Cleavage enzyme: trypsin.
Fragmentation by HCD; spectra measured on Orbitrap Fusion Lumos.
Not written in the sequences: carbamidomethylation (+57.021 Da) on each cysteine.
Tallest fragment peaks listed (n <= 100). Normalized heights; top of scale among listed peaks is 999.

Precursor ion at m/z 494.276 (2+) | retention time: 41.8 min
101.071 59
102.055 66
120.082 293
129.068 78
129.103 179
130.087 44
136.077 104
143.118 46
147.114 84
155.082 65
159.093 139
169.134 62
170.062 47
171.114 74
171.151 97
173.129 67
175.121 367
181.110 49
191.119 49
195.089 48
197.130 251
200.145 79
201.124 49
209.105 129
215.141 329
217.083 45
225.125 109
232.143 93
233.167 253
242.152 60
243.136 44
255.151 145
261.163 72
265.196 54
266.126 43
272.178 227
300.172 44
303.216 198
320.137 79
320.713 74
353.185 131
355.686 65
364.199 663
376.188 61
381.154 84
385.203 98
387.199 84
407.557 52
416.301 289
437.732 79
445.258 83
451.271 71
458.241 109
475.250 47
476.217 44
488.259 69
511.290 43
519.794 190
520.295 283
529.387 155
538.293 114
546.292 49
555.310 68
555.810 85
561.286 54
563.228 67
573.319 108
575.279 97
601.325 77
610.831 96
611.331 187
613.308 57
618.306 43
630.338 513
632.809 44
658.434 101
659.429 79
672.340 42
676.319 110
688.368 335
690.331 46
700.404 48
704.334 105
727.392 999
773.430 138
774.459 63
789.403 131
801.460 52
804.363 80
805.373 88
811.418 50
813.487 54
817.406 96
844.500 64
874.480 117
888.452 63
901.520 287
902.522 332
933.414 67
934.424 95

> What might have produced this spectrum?
IFPGQNVGR
Match confidence: 0.99
Runners-up: none close

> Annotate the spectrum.
Imm-Q: 101.071
Imm-F: 120.082
y1: 175.121
y2: 232.143
a2: 233.167
b2: 261.163
y7-NH3++: 355.686
y7++: 364.199
y8++: 437.732
y4: 445.258
y5: 573.319
y6-NH3: 613.308
y6: 630.338
y7: 727.392
Probable second peptide in the scan: ELQAHGADELLKR (3+, m/z 493.94): b2 243.136, y2 303.216, y3 416.301, y4 529.387, y5 658.434, y7 844.500, y8 901.520